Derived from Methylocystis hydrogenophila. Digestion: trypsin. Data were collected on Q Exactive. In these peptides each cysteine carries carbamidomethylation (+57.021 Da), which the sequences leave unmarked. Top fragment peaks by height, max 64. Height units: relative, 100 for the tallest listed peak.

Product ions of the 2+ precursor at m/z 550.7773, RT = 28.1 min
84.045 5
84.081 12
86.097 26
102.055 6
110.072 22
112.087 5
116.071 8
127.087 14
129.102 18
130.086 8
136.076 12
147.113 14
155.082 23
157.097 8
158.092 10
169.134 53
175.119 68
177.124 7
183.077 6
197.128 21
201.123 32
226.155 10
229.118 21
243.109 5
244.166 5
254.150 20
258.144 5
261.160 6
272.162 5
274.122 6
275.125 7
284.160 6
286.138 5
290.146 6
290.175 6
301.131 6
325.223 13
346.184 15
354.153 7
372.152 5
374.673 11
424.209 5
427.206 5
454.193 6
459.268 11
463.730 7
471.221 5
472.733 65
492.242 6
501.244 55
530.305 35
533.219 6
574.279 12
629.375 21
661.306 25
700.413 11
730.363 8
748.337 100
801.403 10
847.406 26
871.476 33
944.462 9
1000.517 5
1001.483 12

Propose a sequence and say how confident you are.
VGPVSSFHDR
Posterior probability: 99%

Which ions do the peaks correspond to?
imm. H (110.072), imm. R-NH3 (112.087), int(GP-CO) (127.087), a2 (129.102), int(GP) (155.082), b2 (157.097), y1-NH3 (158.092), int(PV-CO) (169.134), y1 (175.119), int(PV) (197.128), a3 (226.155), b3 (254.150), int(PVS) (284.160), y2 (290.146), y6^2 (374.673), y7^2 (424.209), y3 (427.206), y8^2 (472.733), y9-H2O^2 (492.242), y9^2 (501.244), y4 (574.279), y5 (661.306), y6 (748.337), y7 (847.406), y8 (944.462), y9 (1001.483)

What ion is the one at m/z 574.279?
The annotation at m/z 574.279 is y4, which stands for the last 4 residues (FHDR), charge 1+.

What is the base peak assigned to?
The ion y6 accounts for m/z 748.337: the last 6 residues (SSFHDR), charge 1+.

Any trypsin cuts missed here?
Missed cleavages: none.

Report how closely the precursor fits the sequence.
The calculated value is m/z 550.7778, and the resulting error is -0.9 ppm.